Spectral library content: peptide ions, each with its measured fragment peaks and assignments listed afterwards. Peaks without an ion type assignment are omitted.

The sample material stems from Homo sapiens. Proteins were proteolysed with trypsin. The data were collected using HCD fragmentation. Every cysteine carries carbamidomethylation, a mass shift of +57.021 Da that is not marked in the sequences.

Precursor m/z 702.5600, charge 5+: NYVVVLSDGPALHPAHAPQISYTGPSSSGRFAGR
110.07  7 = immonium H
136.08  29 = immonium Y
171.15  47 = internal VV-CO
175.12  6 = y(1)
185.17  55 = internal VL-CO
199.15  54 = internal VV
213.16  25 = internal VL
226.12  14 = internal PQ
250.12  100 = a(2)
278.12  69 = b(2)
298.21  15 = internal VVV
312.23  5 = internal VVL
359.17  7 = b(3)-H2O
360.16  10 = b(3)-NH3
377.18  90 = b(3)
459.23  6 = b(4)-NH3
476.26  27 = b(4)
511.27  5 = y(10)++
539.78  11 = y(11)++
575.33  6 = b(5)
589.97  28 = y(17)+++
590.30  40 = y(12)++
613.65  7 = y(18)+++
671.83  15 = y(13)++
706.35  27 = y(14)-H2O++
715.35  47 = y(14)++
761.05  14 = y(22)+++
761.38  22 = y(22)+++ 13C
771.89  26 = y(15)++
835.92  10 = y(16)++
854.77  15 = y(25)+++
873.78  40 = y(26)+++
884.45  46 = y(17)++
890.46  12 = b(8)
891.45  9 = b(26)+++
912.13  19 = y(27)+++
941.14  65 = y(28)+++
978.84  46 = y(29)+++
988.50  9 = y(19)++
1011.86  12 = y(30)+++
1024.01  7 = y(20)++
1064.03  5 = y(21)-NH3++
1072.54  65 = y(21)++
1141.08  14 = y(22)++
Est. probability: 0.99

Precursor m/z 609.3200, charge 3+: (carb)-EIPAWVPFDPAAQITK
101.07  6 = immonium Q
102.06  24 = immonium E
120.08  57 = immonium F
129.10  7 = y(1)-H2O
145.06  33 = a(1)
147.11  17 = y(1)
159.09  38 = immonium W
173.06  100 = b(1)
240.13  8 = internal PAA
248.16  13 = y(2)
282.18  4 = internal IPA
286.14  8 = b(2)
355.18  72 = internal PAW
360.16  20 = internal PFD
364.72  34 = y(7)++
368.19  17 = internal PAAQ
383.19  4 = b(3)
454.24  31 = internal PAWV
481.27  16 = internal PAAQI
560.34  16 = y(5)
631.38  6 = y(6)
728.43  58 = y(7)
843.46  16 = y(8)
1087.57  38 = y(10)
Est. probability: 0.99

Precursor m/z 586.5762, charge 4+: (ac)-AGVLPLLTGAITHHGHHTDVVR
110.07  19 = immonium H
114.06  4 = b(1)
131.08  2 = internal TG-CO
157.13  3 = internal AI-CO
159.08  4 = internal TG
171.08  5 = b(2)
175.12  38 = y(1)
183.15  100 = internal LP-CO
185.13  2 = internal AI
187.14  4 = internal LT-CO
195.09  4 = internal HG
197.13  22 = internal LT-H2O
199.14  3 = internal VV
211.15  82 = internal LP
215.14  4 = internal LT
230.11  4 = internal TGA
242.15  56 = a(3)
270.15  66 = b(3)
274.19  5 = y(2)
324.23  13 = internal LPL
343.20  5 = internal LTGA
354.70  3 = y(6)-H2O++
363.70  3 = y(6)++
373.26  38 = y(3)
529.27  4 = y(9)++
589.33  15 = y(5)
597.80  6 = y(10)++
654.35  6 = y(18)+++
704.87  6 = y(12)++
705.37  6 = y(12)++ 13C
726.39  24 = y(6)
759.89  4 = y(14)-H2O++
760.39  6 = y(14)-NH3++
768.90  29 = y(14)++
769.40  35 = y(14)++ 13C
810.42  14 = y(15)-H2O++
819.42  40 = y(15)++
863.46  21 = y(7)
867.46  6 = y(16)-NH3++
875.97  33 = y(16)++
920.47  38 = y(8)
932.51  16 = y(17)++
1057.53  31 = y(9)
1194.59  6 = y(10)
1295.64  5 = y(11)
Est. probability: 0.99